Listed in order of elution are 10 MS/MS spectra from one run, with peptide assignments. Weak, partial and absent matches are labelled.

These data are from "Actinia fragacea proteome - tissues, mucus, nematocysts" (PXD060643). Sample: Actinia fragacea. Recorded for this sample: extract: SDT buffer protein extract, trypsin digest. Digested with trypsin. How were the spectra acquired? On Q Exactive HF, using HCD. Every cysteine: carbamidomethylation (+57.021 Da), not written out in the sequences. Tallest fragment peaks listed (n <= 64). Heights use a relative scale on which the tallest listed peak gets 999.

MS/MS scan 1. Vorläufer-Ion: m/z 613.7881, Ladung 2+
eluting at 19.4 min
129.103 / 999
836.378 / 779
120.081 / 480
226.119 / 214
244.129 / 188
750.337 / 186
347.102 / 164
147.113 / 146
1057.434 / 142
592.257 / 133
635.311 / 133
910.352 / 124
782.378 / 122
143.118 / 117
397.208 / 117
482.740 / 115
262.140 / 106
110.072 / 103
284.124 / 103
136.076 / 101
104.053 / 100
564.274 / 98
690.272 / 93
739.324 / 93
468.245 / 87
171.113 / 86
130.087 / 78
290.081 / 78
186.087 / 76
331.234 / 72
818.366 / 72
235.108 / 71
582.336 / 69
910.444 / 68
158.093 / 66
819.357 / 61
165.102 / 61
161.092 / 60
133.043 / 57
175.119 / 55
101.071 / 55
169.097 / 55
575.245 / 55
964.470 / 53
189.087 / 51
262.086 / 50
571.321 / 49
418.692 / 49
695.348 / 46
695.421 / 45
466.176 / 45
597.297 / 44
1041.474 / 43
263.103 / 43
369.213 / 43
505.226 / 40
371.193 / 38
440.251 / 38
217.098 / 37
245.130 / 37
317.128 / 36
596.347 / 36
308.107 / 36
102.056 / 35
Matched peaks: 102.056 Imm-E, 120.081 Imm-F, 129.103 y1-H2O, 130.087 y1-NH3, 147.113 y1, 235.108 a2, 244.129 y2-H2O, 262.140 y2, 263.103 b2, 418.692 y7²⁺, 482.740 y8²⁺, 505.226 y4, 575.245 int(PFSNE), 592.257 y5, 635.311 b5, 690.272 int(PFSNED), 739.324 y6, 818.366 y7-H2O, 819.357 b7-NH3, 964.470 y8
Shortlist: {"FDKPFSNEDK": "99%"}
Protein: Calreticulin (LOC116307343, A0A6P8J0L6) | Observed mass: 1225.562 Da

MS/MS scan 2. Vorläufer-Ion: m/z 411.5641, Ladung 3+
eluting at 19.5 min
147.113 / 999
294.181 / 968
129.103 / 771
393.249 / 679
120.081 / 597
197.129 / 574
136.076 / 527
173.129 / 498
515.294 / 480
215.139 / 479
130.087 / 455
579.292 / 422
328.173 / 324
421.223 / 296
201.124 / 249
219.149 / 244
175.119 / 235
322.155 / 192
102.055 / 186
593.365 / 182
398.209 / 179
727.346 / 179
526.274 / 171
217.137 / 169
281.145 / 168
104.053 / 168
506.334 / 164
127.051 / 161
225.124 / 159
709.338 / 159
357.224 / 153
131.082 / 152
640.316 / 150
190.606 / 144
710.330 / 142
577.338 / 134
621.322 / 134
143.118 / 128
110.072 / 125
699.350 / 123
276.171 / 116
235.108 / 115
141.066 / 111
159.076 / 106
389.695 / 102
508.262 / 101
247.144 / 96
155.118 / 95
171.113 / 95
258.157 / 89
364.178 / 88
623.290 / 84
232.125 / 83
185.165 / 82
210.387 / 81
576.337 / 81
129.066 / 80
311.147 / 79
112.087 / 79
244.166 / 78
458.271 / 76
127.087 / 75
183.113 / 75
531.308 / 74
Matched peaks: 112.087 Imm-R-NH3, 120.081 Imm-F, 129.103 y1-H2O, 130.087 y1-NH3, 147.113 y1, 173.129 int(SI-CO), 183.113 int(SI-H2O), 197.129 y3²⁺, 201.124 int(SI), 219.149 int(VF-CO), 247.144 int(VF), 276.171 y2-H2O, 294.181 y2, 311.147 b3-NH3, 328.173 b3, 364.178 b7²⁺, 393.249 y3, 506.334 y4, 508.262 b5-H2O, 526.274 b5, 531.308 y9²⁺, 576.337 y5-NH3, 593.365 y5, 623.290 b6-NH3, 640.316 b6, 699.350 a7, 709.338 b7-H2O, 727.346 b7
Shortlist: {"GNRPTNSIVFK": "99%"}
Protein: Glucose-6-phosphate isomerase (LOC116289815, A0A6P8HIW4) | Observed mass: 1231.670 Da

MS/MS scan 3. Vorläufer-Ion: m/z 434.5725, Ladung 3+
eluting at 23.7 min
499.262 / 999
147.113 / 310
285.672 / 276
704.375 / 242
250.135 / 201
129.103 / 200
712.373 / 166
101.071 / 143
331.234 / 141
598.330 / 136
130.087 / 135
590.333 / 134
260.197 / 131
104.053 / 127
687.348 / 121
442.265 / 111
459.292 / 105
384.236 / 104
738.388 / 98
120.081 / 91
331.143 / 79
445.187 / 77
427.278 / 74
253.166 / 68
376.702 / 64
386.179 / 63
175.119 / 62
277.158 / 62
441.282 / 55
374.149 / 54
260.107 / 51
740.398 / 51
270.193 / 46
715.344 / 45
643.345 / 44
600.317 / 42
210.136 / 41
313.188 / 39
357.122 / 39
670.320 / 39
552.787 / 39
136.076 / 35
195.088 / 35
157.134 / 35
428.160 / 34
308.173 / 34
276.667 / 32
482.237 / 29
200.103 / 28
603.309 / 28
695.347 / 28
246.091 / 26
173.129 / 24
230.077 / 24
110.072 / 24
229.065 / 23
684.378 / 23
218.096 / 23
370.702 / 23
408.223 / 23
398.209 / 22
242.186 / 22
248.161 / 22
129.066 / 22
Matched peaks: 101.071 Imm-Q, 104.053 Imm-M, 129.103 y1-H2O, 130.087 y1-NH3, 147.113 y1, 200.103 int(QA), 218.096 int(NM-CO), 230.077 int(ND), 242.186 y2-H2O, 246.091 int(NM), 250.135 b4²⁺, 253.166 b2-NH3, 260.107 int(MQ), 260.197 y2, 270.193 b2, 313.188 int(QAL), 331.143 int(MQA), 331.234 y3, 374.149 int(NMQ), 384.236 b3, 386.179 int(RND), 441.282 y4-H2O, 442.265 y4-NH3, 445.187 int(NMQA), 459.292 y4, 482.237 b4-NH3, 499.262 b4, 590.333 y5, 598.330 b5, 684.378 a6, 687.348 y6-NH3, 695.347 b6-NH3, 704.375 y6, 712.373 b6
Shortlist: {"LRNDVNMQALK": "99%"}
Protein: Myosin-10-like (LOC116307794, A0A6P8J216) | Observed mass: 1300.696 Da

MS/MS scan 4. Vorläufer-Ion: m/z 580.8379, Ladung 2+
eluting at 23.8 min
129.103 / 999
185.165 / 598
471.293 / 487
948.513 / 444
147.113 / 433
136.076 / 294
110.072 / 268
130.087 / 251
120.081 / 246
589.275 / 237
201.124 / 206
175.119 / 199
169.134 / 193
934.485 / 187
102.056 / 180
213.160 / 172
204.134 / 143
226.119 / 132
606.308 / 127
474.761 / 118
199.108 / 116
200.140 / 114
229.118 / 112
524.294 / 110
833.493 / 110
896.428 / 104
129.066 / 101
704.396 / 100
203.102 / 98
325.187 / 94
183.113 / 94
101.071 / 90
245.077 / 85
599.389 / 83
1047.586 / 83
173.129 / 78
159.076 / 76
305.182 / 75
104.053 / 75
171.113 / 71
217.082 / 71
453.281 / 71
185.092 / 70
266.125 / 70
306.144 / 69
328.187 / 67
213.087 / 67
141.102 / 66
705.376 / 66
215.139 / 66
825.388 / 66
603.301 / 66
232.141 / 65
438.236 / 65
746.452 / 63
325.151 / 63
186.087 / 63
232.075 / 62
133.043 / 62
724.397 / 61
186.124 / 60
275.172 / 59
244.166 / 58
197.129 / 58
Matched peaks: nothing assigned
Shortlist: unidentified
Observed mass: 1159.661 Da

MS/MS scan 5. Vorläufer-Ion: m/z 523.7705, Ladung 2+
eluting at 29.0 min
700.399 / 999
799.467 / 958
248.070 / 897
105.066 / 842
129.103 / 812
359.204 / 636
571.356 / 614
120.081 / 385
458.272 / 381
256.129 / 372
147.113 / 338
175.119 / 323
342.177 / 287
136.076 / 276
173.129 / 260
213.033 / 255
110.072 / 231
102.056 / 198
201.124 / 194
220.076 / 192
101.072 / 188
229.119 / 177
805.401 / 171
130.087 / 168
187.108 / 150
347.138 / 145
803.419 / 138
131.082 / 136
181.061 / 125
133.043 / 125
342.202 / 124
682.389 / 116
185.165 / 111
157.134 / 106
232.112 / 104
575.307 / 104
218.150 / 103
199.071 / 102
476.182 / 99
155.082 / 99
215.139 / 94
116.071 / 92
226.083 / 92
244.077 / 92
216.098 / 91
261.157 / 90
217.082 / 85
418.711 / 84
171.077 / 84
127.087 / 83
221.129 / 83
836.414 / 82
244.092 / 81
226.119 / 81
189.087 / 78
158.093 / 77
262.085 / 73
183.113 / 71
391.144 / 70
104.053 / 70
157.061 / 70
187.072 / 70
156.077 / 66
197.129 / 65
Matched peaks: 102.056 Imm-E, 133.043 Imm-C(cam), 158.093 y1-NH3, 175.119 y1, 197.129 int(VP), 201.124 int(VE-CO), 220.076 a2, 221.129 y4-NH3²⁺, 229.119 int(VE), 248.070 b2, 342.177 y3-NH3, 342.202 int(VEL), 347.138 b3, 359.204 y3, 458.272 y4, 476.182 b4, 571.356 y5, 682.389 y6-H2O, 700.399 y6, 799.467 y7
Shortlist: {"SCVELVPSR": "99%"}
Observed mass: 1045.526 Da

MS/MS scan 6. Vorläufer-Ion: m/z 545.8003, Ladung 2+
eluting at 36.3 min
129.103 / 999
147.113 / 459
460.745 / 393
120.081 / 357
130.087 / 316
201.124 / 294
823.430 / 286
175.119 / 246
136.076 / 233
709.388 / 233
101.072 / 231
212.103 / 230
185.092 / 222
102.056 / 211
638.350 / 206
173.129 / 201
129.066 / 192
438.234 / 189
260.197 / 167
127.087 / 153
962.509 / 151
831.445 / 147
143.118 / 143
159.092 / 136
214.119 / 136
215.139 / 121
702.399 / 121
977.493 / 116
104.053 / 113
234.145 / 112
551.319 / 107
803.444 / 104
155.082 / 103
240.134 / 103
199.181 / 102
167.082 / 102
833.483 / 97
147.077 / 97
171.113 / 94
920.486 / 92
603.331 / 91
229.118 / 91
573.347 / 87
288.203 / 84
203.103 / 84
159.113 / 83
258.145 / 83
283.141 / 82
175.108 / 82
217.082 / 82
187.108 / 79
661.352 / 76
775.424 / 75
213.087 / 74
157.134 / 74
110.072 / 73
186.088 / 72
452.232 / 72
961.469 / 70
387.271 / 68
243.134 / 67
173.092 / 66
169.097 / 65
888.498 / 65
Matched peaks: 120.081 Imm-F, 129.103 y1-H2O, 130.087 y1-NH3, 143.118 a2, 147.113 y1, 171.113 b2, 234.145 y2, 240.134 int(SIG-H2O), 258.145 int(SIG), 283.141 int(PNA), 438.234 y4, 452.232 y9-NH3²⁺, 460.745 y9²⁺, 551.319 y5, 638.350 y6, 709.388 y7, 823.430 y8, 920.486 y9
Shortlist: {"LGPNASIGFSK": "99%"}
Protein: phenylalanine--tRNA ligase (LOC116287962, A0A6P8HDA5) | Observed mass: 1089.586 Da

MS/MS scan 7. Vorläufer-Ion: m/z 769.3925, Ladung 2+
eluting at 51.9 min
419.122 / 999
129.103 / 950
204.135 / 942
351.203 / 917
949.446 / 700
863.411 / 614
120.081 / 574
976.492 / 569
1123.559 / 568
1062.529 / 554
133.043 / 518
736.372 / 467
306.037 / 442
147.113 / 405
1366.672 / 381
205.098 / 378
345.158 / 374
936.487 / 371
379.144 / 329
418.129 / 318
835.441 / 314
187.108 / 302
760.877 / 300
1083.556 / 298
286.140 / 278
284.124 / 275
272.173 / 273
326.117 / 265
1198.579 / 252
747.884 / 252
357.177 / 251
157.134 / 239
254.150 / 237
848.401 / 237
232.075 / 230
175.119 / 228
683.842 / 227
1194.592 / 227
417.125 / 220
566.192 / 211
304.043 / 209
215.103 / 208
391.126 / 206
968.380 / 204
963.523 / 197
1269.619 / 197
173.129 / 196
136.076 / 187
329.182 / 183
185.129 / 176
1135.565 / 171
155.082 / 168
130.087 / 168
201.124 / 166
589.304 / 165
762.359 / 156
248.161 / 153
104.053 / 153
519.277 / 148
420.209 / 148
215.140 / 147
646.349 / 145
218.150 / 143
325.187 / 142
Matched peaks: 120.081 Imm-F, 129.103 y1-H2O, 130.087 y1-NH3, 147.113 y1, 201.124 y2-NH3, 205.098 b2, 218.150 y2, 329.182 y3-H2O, 345.158 b4-H2O, 760.877 precursor-NH3²⁺, 848.401 y8, 949.446 y9, 1062.529 y10
Shortlist: {"FGASLITADDSIEAK": "90%"}
Protein: SAP domain-containing ribonucleoprotein-like (LOC116306151, A0A6P8IY28) | Observed mass: 1536.770 Da

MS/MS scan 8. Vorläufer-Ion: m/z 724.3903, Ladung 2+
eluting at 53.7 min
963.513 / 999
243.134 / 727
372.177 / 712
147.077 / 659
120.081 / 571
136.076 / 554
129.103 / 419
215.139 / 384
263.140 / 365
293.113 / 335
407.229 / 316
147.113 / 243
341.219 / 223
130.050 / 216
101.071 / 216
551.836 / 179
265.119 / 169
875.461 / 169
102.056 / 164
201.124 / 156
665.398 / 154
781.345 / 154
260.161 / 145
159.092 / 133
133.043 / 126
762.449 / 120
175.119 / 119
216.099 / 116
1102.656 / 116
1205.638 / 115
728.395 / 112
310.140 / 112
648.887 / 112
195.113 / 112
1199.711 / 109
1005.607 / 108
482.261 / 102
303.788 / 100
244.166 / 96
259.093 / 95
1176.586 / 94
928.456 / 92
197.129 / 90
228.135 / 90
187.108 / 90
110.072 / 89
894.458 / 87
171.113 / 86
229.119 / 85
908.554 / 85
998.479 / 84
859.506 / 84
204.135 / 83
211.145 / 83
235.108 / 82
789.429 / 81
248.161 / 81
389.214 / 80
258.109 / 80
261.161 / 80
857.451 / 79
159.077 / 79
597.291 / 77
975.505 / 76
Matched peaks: 102.056 Imm-E, 129.103 y1-H2O, 136.076 Imm-Y, 147.113 y1, 215.139 a2, 243.134 b2, 372.177 b3, 389.214 y7-H2O²⁺, 482.261 y9²⁺, 963.513 y9, 1205.638 y11
Shortlist: {"LEEIPASYIEGVK": "90%"}
Protein: phenylalanine--tRNA ligase (LOC116287962, A0A6P8HDA5) | Observed mass: 1446.766 Da

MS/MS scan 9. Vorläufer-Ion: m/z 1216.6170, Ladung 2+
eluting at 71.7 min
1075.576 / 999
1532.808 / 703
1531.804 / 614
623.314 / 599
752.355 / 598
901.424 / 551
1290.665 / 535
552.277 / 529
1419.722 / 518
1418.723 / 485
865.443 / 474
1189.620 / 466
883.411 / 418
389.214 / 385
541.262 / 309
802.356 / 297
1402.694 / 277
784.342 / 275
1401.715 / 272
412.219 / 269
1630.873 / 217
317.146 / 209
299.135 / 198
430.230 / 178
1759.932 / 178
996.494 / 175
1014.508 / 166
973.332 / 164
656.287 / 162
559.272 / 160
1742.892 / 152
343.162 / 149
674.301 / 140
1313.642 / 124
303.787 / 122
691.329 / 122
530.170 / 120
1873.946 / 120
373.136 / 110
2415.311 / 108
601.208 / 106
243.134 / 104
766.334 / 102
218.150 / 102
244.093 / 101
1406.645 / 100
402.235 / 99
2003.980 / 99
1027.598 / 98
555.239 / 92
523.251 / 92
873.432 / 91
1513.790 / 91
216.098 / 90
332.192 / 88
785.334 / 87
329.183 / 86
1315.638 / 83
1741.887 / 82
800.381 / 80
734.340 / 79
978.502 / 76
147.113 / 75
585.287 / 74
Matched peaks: 147.113 y1, 216.098 b3, 218.150 y2, 243.134 int(LE), 244.093 int(DQ), 299.135 b4-H2O, 317.146 b4, 329.183 int(GGTL), 332.192 y3, 343.162 int(DQV), 373.136 int(EDQ), 389.214 y4, 402.235 a5, 412.219 b5-H2O, 430.230 b5, 541.262 b6-H2O, 552.277 y5, 559.272 b6, 623.314 y6, 656.287 b7-H2O, 674.301 b7, 734.340 y7-H2O, 752.355 y7, 784.342 b8-H2O, 785.334 b8-NH3, 802.356 b8, 865.443 y8, 873.432 a9, 883.411 b9-H2O, 901.424 b9, 996.494 b10-H2O, 1014.508 b10, 1075.576 y10, 1189.620 y11, 1290.665 y12, 1418.723 y13, 1419.722 y13 isotope, 1513.790 y14-H2O, 1531.804 y14, 1532.808 y14 isotope, 1630.873 y15, 1873.946 y17
Shortlist: {"TGGTLEDQVIQTNPILEAYGNAK": "99%"}
Protein: Myosin heavy chain, striated muscle-like isoform X1 (LOC116299520, A0A6P8IE54) | Observed mass: 2431.219 Da

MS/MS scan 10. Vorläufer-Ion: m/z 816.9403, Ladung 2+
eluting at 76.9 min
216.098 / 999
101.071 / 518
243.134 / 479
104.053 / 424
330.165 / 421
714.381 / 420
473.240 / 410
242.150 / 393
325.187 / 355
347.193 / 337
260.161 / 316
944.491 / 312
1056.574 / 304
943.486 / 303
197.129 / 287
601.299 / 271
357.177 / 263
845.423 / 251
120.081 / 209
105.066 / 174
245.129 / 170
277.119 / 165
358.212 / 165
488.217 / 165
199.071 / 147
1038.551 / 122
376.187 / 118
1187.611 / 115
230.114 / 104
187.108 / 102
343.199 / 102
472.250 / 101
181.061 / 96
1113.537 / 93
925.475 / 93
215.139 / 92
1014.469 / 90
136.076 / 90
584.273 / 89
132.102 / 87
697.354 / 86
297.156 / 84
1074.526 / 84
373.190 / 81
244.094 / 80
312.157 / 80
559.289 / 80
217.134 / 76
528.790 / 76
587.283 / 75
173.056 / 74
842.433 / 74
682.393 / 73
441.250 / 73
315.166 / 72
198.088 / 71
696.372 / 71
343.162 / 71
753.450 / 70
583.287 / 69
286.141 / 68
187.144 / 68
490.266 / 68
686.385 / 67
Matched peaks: nothing assigned
Shortlist: no confident match
Observed mass: 1631.866 Da